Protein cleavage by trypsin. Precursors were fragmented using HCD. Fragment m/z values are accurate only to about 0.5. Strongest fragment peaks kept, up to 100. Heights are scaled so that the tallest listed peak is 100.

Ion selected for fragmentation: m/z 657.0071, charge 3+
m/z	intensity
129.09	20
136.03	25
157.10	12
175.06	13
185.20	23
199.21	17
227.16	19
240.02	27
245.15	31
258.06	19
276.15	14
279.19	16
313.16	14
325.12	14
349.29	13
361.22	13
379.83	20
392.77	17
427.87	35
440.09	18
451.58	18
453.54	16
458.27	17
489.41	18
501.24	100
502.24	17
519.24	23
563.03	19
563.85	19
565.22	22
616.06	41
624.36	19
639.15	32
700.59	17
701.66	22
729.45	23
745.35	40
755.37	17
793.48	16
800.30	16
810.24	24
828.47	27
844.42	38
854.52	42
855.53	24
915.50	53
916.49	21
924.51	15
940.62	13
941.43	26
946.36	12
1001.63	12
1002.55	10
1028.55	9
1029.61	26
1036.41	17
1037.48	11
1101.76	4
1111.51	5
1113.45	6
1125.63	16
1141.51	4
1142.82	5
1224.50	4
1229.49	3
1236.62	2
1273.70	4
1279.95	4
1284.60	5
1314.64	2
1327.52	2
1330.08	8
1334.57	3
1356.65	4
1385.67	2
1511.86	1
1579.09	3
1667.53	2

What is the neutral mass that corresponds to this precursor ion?
1967.999 Da [(m/z − 1.00728) × 3].

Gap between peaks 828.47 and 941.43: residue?
For a gap of 112.96, the match is leucine or isoleucine (L/I), with residue mass 113.08.

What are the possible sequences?
EQIPAGTMLLAVEDPQTR, 99%

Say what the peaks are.
* 501.24 = y4
* 915.50 = y8
* 745.35 = y6
* 844.42 = y7
* 240.02 = b2-H2O
* 828.47 = b8
* 941.43 = b9
* 916.49 = y8 isotope
* 258.06 = b2
* 458.27 = y8++
* 502.24 = y4 isotope
* 800.30 = y15++ or a8
* 1125.63 = b11
* 276.15 = y2
* 175.06 = y1
* 349.29 = b7++
* 157.10 = y1-H2O
* 1028.55 = y9
* 1141.51 = y10
* 1356.65 = y12-NH3

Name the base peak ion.
The ion y4 gives the peak at m/z 501.24; it corresponds to the last 4 residues (PQTR), charge 1+.